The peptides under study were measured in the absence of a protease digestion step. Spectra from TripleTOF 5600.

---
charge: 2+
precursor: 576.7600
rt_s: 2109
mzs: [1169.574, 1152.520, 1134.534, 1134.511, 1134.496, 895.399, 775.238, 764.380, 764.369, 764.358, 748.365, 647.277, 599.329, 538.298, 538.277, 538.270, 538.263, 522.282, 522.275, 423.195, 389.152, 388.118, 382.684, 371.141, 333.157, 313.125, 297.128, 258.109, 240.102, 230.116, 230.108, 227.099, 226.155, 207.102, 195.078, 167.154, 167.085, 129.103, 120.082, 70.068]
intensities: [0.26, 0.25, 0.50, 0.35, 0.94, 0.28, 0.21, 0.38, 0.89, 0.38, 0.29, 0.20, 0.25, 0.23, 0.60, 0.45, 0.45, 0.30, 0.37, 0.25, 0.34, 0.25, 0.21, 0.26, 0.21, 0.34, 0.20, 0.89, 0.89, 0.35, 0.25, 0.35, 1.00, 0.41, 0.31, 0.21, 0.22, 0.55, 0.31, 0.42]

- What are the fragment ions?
  70.068 P immonium | 120.082 F immonium | 230.116 a(2) | 240.102 b(2)-H2O | 258.109 b(2) | 313.125 y(2) | 371.141 b(3)-H2O | 382.684 y(6)^2+ | 389.152 b(3) | 538.270 y(4) | 764.369 y(6) | 895.399 y(7)

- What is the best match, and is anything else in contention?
  QEMPEPKFM[Oxidation]
Assignment confidence: 95%